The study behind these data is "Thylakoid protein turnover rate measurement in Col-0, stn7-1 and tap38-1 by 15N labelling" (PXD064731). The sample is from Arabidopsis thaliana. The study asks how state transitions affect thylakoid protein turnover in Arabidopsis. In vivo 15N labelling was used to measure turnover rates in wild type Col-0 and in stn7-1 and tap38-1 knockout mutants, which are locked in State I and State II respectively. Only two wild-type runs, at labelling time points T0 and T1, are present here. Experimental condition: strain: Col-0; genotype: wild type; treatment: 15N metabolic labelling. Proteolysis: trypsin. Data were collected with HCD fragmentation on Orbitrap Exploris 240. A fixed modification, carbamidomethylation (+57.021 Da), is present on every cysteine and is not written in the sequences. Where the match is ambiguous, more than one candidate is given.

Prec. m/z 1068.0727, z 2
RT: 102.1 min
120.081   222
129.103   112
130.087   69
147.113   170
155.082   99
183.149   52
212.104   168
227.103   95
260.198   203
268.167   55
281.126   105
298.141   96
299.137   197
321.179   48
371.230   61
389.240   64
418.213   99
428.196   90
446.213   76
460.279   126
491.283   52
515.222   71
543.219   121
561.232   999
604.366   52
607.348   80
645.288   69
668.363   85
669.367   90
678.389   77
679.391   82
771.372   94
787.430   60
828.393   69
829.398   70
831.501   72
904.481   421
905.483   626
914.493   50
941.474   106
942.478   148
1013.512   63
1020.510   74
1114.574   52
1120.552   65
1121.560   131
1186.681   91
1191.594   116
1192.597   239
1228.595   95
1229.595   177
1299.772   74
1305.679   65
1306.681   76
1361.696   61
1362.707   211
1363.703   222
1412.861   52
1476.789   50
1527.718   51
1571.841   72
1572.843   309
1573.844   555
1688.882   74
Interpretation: DDSEYLLLNQLGGILGLSSK (prob. 90%)
Modifications: none
Molecular formula: C94H155N23O33
Calculated monoisotopic mass: 2134.1158 Da
Measured neutral mass: 2134.131 Da
Peaks accounted for:
y1: 147.113
y1-18: 129.103
y12: 1186.681
y13: 1299.772
y9: 831.501
y1-17: 130.087
y6: 604.366
y14: 1412.861
y5: 491.283
y3: 321.179